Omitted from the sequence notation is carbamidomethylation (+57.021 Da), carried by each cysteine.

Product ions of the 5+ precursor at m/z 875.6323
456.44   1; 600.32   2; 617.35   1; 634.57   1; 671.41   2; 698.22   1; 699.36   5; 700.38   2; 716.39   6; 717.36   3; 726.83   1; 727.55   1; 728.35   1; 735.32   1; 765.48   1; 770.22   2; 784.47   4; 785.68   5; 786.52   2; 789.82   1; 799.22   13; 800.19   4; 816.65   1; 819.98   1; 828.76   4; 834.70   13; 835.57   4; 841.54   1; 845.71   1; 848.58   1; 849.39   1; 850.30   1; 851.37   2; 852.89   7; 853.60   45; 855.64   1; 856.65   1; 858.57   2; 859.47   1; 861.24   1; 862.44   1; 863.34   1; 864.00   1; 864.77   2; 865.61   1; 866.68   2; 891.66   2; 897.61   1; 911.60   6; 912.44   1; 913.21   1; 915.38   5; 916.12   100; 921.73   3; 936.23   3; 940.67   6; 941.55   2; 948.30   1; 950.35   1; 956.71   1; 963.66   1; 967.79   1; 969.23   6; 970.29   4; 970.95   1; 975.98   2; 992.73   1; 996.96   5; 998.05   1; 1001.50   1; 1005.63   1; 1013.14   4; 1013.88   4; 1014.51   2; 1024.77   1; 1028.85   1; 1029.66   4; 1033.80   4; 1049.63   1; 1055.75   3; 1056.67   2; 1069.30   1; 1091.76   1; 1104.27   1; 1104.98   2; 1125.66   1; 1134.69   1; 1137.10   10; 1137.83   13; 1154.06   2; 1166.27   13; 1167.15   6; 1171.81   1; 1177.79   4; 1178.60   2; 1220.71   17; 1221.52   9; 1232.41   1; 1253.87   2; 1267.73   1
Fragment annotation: 799.22 is y15++, 834.70 is y16++ +A, 1177.79 is y22++, 1137.10 is y30+++, 1220.71 is y32+++ +YS, 716.39 is b6, 600.32 is b5-NH3, 699.36 is b6-NH3, 1166.27 is y31+++ or b19-NH3++, 700.38 is b6-NH3 13C, 717.36 is b6 13C
Best candidate: LMEENVYSPFQEYVYKPVMDMIAGSGKPAEEEQKPLVK, probability 99%
PTMs: none; Precursor mass error: -1.3 ppm; Matched intensity: 20%; Backbone bonds with an ion: 5 of 37; Neutral mass: 4373.125 Da

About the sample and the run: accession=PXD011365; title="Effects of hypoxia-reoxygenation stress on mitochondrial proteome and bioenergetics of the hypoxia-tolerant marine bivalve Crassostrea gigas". The sample was taken from Magallana gigas. Sample conditions: material: gill mitochondria; extract: phosphoprotein-enriched mitochondrial proteins. The digesting enzyme was trypsin. The peptide ions were fragmented by CID. Fragments were measured at unit resolution, so match them within 0.5 m/z.